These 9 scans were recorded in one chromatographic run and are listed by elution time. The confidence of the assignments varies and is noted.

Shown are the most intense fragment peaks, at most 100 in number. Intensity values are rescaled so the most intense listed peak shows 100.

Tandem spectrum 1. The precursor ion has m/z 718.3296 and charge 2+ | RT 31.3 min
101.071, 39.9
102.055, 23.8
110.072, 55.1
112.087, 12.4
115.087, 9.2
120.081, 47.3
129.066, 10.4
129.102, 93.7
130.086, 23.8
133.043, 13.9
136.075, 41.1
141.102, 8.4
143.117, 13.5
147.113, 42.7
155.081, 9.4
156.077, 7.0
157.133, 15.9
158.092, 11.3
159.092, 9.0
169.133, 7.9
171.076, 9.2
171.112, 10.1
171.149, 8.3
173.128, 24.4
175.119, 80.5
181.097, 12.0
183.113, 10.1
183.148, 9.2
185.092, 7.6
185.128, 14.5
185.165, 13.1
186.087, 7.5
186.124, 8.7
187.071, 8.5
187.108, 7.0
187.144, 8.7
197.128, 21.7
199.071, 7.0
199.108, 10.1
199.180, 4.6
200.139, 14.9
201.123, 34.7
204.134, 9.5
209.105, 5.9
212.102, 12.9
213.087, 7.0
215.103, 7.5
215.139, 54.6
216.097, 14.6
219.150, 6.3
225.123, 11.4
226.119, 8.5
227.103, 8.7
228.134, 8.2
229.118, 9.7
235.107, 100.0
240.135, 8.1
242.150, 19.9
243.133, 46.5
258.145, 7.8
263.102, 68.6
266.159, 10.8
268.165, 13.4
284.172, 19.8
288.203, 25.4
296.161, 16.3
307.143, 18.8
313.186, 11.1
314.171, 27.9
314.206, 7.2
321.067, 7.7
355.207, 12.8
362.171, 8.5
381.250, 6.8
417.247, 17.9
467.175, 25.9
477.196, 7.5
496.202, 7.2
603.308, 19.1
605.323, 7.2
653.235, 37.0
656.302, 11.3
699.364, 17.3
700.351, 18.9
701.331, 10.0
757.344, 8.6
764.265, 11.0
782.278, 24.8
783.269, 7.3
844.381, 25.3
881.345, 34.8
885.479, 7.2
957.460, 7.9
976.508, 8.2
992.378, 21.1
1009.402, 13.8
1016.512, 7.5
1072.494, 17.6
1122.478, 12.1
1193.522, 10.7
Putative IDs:
1. ELALQVEGEC[Carbamidomethyl]C[Carbamidomethyl]K - high
Protein match: Probable ATP-dependent RNA helicase DDX43 (DDX43, Q9NXZ2)
Measured neutral mass: 1434.645 Da
Annotated peaks: 101.07 (imm(Q)) | 102.06 (a1) | 129.10 (y1-H2O) | 130.09 (y1-NH3) | 133.04 (imm(C(cam))) | 147.11 (y1) | 215.14 (a2) | 225.12 (b2-H2O) | 243.13 (b2) | 296.16 (b3-H2O) | 307.14 (y2) | 313.19 (internal-ALQ) | 314.17 (b3) | 467.18 (y3) | 496.20 (y8-H2O^2) | 653.24 (y5) | 764.27 (y6-H2O) | 782.28 (y6) | 881.35 (y7) | 992.38 (y8-NH3) | 1009.40 (y8) | 1122.48 (y9) | 1193.52 (y10)

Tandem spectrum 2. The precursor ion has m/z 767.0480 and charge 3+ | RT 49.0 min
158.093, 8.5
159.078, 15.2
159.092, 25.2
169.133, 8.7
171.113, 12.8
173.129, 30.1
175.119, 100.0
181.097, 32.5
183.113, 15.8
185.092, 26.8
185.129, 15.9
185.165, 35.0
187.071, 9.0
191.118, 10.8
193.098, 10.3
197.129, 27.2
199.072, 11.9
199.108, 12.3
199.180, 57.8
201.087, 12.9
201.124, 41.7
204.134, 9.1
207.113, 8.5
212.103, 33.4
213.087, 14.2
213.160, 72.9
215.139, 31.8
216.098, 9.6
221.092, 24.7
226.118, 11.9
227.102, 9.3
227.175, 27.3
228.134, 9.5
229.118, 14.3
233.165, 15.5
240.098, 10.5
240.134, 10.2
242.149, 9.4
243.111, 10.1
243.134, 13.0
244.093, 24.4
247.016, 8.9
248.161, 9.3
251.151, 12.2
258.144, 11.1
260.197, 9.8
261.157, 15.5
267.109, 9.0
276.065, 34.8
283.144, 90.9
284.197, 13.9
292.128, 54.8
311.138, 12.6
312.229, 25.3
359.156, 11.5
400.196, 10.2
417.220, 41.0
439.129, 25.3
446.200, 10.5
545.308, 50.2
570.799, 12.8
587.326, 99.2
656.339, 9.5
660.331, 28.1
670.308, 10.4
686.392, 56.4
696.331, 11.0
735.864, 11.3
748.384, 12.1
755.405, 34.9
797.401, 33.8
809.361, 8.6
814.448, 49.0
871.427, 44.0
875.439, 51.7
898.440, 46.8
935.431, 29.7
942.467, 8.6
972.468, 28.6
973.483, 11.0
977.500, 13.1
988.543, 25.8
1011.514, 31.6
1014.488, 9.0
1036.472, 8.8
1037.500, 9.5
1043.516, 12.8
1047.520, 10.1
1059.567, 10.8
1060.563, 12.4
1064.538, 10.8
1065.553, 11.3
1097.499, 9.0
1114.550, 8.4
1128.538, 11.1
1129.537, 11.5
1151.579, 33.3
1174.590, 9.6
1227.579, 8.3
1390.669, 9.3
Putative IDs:
1. LLGSSASSPGYQSSYQVGINQR - fairly high
Protein match: CTTNBP2 N-terminal-like protein (CTTNBP2NL, Q9P2B4)
Measured neutral mass: 2298.122 Da
Annotated peaks: 158.09 (y1-NH3) | 175.12 (y1) | 199.18 (a2) | 227.18 (b2) | 240.13 (internal-LGS-H2O) | 258.14 (internal-LGS) | 284.20 (b3) | 400.20 (y3-NH3) | 417.22 (y3) | 446.20 (internal-PGYQ) | 587.33 (y5) | 686.39 (y6) | 814.45 (y7) | 1047.52 (y9-NH3) | 1064.54 (y9) | 1151.58 (y10)

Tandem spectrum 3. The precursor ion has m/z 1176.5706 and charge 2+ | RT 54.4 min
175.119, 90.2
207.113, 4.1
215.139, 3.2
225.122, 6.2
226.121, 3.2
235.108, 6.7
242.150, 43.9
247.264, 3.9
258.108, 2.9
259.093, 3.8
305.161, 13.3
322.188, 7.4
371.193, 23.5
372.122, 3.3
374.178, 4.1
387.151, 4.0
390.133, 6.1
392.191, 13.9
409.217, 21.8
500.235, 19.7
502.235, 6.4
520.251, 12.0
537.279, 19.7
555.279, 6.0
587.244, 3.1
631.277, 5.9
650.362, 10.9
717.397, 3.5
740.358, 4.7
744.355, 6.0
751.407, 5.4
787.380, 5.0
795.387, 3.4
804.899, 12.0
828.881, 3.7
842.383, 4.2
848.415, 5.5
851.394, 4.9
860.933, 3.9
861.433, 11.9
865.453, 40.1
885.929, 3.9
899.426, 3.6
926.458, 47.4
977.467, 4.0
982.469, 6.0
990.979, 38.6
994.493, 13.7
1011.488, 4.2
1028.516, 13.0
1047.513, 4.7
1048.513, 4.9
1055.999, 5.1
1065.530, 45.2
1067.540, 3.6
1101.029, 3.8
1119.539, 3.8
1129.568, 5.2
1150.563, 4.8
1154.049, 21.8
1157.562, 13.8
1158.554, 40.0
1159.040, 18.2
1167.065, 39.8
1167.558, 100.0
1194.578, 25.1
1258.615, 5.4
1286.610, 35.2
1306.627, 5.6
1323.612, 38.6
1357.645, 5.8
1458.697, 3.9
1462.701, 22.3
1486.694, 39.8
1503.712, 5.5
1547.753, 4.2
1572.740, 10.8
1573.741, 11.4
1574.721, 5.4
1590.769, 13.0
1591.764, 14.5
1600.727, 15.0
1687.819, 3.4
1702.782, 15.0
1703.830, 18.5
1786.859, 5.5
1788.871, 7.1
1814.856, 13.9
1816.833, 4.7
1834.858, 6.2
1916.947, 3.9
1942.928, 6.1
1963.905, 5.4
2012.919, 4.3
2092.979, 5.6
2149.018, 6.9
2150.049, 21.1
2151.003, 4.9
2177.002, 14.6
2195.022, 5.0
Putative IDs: no peptide assigned
Measured neutral mass: 2351.127 Da

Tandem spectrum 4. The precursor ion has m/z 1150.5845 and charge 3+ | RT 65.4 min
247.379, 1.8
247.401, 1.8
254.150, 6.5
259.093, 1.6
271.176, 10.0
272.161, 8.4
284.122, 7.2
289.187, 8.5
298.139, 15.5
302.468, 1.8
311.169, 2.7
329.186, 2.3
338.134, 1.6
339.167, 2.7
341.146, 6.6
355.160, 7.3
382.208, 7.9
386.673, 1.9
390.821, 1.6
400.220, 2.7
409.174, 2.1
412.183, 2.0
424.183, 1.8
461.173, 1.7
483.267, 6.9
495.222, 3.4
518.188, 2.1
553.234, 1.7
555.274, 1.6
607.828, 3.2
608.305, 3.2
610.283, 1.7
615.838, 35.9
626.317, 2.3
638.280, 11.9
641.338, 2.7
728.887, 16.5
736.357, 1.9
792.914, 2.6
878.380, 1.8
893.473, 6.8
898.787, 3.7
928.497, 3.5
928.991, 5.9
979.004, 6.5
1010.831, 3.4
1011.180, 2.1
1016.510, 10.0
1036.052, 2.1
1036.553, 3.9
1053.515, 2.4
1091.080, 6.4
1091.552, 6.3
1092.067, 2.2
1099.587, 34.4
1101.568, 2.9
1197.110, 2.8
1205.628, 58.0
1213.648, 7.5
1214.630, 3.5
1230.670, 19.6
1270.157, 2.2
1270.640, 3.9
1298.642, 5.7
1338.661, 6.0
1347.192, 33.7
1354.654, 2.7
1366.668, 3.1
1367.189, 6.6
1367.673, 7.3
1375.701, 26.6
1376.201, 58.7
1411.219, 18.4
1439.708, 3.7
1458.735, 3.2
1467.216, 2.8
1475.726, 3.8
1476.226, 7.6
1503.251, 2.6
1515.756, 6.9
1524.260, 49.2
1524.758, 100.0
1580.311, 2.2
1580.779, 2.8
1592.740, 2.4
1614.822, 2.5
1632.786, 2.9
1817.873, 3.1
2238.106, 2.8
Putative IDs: no peptide assigned
Measured neutral mass: 3448.732 Da

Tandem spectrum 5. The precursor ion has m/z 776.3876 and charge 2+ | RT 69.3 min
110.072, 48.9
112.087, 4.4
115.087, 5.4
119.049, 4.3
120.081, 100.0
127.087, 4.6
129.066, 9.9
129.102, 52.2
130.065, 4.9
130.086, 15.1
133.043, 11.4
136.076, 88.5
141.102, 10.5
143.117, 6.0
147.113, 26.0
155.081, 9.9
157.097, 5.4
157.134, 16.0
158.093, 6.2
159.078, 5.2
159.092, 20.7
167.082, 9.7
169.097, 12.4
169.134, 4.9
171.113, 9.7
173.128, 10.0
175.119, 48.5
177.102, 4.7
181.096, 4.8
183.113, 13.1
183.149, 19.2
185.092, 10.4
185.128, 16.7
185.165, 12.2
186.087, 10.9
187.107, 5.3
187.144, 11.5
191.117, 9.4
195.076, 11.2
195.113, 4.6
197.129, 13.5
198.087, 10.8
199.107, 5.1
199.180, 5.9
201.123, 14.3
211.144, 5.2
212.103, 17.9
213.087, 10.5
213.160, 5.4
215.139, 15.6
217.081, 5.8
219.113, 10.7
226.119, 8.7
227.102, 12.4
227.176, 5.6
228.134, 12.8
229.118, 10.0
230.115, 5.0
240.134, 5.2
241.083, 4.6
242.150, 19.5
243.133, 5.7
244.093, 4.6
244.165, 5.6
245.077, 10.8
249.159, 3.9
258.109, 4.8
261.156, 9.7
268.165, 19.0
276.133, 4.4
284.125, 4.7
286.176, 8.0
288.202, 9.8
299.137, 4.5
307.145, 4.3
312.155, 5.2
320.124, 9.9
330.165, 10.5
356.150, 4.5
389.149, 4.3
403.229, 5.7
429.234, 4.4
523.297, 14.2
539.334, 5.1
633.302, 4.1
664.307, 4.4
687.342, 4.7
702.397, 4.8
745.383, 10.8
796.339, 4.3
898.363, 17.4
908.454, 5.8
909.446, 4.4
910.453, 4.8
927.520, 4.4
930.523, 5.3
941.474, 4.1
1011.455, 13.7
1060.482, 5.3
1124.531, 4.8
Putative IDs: unassigned
Measured neutral mass: 1550.761 Da

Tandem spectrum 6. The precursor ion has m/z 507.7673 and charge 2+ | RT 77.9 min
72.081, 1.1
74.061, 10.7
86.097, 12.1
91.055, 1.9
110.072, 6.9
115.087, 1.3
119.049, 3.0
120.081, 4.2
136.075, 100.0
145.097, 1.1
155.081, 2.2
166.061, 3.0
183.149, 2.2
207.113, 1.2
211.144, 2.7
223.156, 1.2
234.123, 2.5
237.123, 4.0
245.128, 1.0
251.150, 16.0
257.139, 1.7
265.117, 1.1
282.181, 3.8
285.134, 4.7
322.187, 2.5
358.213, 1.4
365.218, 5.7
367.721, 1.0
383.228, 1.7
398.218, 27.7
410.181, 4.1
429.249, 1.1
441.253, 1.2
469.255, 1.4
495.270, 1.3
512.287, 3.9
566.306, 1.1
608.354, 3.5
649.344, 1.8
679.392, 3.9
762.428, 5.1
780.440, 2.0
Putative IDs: unknown
Measured neutral mass: 1013.520 Da

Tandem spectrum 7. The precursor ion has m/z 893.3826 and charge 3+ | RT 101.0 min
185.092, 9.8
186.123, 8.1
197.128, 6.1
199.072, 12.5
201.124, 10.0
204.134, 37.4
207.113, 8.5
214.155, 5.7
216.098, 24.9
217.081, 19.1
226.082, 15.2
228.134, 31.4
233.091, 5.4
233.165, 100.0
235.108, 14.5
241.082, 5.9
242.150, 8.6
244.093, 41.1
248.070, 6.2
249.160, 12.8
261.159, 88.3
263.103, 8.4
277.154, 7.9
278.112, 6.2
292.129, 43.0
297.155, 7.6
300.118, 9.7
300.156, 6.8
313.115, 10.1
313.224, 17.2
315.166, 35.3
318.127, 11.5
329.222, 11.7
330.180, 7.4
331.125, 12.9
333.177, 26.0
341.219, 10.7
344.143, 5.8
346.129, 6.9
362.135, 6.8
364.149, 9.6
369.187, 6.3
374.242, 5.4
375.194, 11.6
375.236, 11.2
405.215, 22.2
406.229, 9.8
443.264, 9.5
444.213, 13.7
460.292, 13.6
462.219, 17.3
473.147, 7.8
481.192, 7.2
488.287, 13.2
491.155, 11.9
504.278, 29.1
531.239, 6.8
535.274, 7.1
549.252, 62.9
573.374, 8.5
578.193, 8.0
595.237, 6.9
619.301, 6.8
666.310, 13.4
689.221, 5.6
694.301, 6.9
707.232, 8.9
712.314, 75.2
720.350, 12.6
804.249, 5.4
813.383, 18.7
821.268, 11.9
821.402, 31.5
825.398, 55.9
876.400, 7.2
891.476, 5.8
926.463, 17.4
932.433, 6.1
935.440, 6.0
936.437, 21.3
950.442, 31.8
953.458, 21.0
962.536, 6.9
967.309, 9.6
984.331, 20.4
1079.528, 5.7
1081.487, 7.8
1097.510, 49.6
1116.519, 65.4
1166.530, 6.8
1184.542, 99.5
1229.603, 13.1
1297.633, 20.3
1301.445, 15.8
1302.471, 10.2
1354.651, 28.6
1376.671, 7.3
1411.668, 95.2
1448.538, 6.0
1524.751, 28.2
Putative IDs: no peptide assigned
Measured neutral mass: 2677.126 Da
Seems to contain ions of: LFIGGLSFETTDESLR [z=2] - 261.16 (b2) | 374.24 (b3) | 375.24 (y3) | 488.29 (b5) | 504.28 (y4) | 619.30 (y5) | 720.35 (y6) | 821.40 (y7) | 950.44 (y8) | 1097.51 (y9) | 1184.54 (y10) | 1297.63 (y11) | 1354.65 (y12) | 1411.67 (y13) | 1524.75 (y14)

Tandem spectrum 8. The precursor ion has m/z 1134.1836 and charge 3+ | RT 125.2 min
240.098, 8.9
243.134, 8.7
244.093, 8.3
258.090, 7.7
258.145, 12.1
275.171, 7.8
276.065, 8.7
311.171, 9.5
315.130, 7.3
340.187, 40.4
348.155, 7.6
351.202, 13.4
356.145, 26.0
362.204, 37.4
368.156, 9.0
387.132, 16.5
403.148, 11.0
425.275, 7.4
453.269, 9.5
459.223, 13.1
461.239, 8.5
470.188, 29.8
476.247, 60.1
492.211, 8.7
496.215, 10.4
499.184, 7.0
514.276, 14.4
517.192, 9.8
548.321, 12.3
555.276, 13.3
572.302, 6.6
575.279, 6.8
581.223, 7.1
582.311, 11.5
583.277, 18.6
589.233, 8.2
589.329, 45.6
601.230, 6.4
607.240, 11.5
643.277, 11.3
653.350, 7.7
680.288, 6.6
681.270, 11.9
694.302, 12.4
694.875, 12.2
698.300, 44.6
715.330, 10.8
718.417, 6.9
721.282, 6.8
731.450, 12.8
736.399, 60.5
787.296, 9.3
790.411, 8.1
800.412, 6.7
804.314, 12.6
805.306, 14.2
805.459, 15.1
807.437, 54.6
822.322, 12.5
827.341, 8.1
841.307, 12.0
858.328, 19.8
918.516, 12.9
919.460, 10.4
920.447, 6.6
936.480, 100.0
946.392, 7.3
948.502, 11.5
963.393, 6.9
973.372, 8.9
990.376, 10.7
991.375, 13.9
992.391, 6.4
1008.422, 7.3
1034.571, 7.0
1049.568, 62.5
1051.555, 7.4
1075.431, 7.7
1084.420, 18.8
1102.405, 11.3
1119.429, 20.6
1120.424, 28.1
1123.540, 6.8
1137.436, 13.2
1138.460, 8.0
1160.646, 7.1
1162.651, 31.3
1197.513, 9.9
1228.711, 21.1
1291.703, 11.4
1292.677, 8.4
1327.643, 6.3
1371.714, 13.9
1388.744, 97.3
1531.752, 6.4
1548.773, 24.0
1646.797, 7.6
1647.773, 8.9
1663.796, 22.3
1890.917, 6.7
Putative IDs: unassigned
Measured neutral mass: 3399.529 Da

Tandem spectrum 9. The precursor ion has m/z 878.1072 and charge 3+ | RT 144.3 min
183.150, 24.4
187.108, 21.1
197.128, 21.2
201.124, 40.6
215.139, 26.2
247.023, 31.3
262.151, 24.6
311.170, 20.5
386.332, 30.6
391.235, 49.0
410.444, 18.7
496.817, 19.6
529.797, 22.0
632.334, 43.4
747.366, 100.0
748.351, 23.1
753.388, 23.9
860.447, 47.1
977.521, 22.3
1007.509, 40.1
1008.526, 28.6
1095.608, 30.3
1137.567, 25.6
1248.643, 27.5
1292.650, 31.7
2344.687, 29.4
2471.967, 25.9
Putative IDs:
1. SLTLGYMAEAFGVGVEFIDQELSR - fairly high
Protein match: 26S proteasome non-ATPase regulatory subunit 6 (PSMD6, Q15008)
Measured neutral mass: 2631.300 Da
Annotated peaks: 201.12 (b2) | 262.15 (y2) | 632.33 (y5) | 747.37 (y6) | 860.45 (y7) | 1007.51 (y8) | 1292.65 (y11)

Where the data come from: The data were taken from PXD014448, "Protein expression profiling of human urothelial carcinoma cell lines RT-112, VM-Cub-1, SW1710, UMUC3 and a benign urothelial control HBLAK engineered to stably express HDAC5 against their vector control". Species: Homo sapiens. The protein sample was treated with trypsin for digestion. Instrument = Q Exactive; fragmentation = HCD.